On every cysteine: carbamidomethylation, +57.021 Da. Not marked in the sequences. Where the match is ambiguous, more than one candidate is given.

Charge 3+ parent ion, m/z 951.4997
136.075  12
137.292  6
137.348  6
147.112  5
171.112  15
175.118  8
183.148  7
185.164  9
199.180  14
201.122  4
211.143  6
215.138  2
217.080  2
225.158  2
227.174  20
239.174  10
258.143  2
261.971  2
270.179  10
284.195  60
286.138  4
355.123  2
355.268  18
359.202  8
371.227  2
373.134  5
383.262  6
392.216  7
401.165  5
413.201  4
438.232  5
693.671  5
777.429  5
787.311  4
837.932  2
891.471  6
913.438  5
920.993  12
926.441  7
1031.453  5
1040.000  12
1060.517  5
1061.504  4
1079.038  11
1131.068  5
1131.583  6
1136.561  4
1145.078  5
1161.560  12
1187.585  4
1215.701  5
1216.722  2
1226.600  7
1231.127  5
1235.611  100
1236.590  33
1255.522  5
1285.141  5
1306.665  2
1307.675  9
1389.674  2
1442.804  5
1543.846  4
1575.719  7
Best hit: IGLVPTDSNDRPQEDVIIRDVQPIY, 0.90
PTMs: none
Chemical formula: C125H202N34O42
Calculated mass: 2851.4716 Da
Precursor error: +2.0 ppm
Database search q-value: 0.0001
From protein: Peptidyl-prolyl cis-trans isomerase (TRIADDRAFT_53271, B3RNS6)
Neutral mass: 2851.477 Da
Residues the ladder does not order: I1-G2, P5-T6, S8-D10, R11-D15, V16-Q22, P23-Y25
Assignments: 1235.611 [y21^2+] | 284.195 [b3] | 227.174 [internal II] | 355.268 [a4] | 171.112 [b2] | 199.180 [internal II-CO] | 136.075 [imm Y] | 920.993 [y15^2+] | 1079.038 [y18^2+] | 270.179 [internal GLV] | 183.148 [internal PI-CO] | 1226.600 [y21-H2O^2+] | 392.216 [y3] | 211.143 [internal PI] | 383.262 [b4] | 1285.141 [y22^2+] | 373.134 [internal QED] | 1231.127 [b22^2+] | 401.165 [internal PTDS] | 1215.701 [y10] | 413.201 [internal VPTD] | 1136.561 [y19^2+] | 217.080 [internal TD] | 355.123 [internal QED-H2O]

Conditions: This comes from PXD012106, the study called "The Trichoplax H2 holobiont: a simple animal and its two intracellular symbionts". In terms of species, the sample is from Trichoplax sp. H2. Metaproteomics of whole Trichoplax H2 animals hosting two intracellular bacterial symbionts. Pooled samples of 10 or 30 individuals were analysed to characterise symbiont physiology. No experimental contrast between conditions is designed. Conditions of this sample: material: whole animals. Digestion: trypsin. Mass spectrometer: Q Exactive. Fragmentation method: HCD.